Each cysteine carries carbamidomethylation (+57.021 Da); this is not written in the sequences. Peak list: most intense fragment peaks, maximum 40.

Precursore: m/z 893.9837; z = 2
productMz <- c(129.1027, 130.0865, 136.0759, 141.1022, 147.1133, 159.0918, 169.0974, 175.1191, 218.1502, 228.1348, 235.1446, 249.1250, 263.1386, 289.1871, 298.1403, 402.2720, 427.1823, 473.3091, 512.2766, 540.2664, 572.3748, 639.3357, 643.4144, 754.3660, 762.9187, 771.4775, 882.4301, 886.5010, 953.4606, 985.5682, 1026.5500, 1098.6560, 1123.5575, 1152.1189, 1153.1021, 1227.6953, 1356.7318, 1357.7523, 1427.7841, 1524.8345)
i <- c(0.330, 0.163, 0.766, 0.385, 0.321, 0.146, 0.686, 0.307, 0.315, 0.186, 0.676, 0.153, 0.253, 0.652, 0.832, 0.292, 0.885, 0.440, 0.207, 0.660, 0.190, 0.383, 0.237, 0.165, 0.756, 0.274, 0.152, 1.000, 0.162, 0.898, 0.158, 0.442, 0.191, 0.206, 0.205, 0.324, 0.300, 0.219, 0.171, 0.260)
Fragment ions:
147.11,y1
218.15,y2
289.19,y3
402.27,y4
473.31,y5
572.37,y6
643.41,y7
771.48,y8
886.50,y9
985.57,y10
1098.66,y11
1227.70,y12
1356.73,y13
1427.78,y14
1524.83,y15
762.92,y15(2+)
263.14,b2
129.10,y1-18
130.09,y1-17
235.14,a2
141.10,int PA-28
169.10,int PA
298.14,int PAE
427.18,int PAEE
540.27,int PAEEL
639.34,int PAEELV
136.08,imm Y
Assignment: VYPAEELVDQAVAIAAK 99%
Mods: none
Formula: C81H131N19O26
Calculated monoisotopic mass: 1785.9513 Da
Explained intensity: 84%
Bond coverage: 15 of 16
Species: Ectocarpus siliculosus
Order not fixed by the main ion series: V1-Y2

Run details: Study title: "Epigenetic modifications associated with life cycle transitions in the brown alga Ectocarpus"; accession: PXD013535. Taxonomy: Ectocarpus siliculosus. Sample conditions: strain: Ec32; material: histones from isolated nuclei; extract: acid-extracted histones, SDS-PAGE gel band, protease digest. Protein cleavage by trypsin. Fragment spectra were generated by HCD and measured on Q Exactive HF-X.